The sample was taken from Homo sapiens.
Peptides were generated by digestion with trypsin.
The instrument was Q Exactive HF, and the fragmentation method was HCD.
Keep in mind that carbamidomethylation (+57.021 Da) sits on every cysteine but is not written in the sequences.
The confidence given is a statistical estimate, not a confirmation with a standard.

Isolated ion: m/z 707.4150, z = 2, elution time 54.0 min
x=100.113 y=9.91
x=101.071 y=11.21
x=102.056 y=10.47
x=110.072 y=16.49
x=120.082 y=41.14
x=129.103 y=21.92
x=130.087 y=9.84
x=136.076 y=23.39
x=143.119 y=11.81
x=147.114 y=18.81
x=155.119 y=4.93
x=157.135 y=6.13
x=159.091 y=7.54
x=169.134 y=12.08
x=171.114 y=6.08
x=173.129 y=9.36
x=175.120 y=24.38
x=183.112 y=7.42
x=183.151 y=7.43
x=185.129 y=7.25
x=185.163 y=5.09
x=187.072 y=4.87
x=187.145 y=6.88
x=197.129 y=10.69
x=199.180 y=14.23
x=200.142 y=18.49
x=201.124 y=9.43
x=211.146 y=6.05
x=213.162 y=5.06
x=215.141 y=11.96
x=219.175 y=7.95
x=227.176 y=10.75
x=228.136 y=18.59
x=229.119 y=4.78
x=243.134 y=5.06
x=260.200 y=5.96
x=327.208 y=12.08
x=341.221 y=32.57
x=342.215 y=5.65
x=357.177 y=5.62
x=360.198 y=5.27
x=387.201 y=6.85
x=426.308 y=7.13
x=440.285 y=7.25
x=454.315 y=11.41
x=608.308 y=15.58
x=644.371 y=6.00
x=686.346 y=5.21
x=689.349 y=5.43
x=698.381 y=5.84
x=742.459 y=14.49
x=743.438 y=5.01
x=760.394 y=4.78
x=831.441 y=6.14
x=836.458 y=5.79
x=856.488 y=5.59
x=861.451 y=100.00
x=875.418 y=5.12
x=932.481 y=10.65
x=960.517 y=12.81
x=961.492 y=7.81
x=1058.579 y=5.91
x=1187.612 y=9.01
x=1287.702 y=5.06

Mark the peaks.
y1+ +R 175.120, y3+ +PD 387.201, y7+ 861.451, y8+ +V 960.517, b2+ +LL 227.176, b3+ +N 341.221, a2+ 199.180, internal LNLV 440.285, imm Y 136.076

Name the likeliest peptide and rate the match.
LLNLVPTYIPDR [99%]

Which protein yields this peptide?
Unconventional myosin-VIIa (MYO7A, Q13402), residues 1409 to 1420.

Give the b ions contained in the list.
b2 and b3.

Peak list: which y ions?
y1, y3, y7 and y8.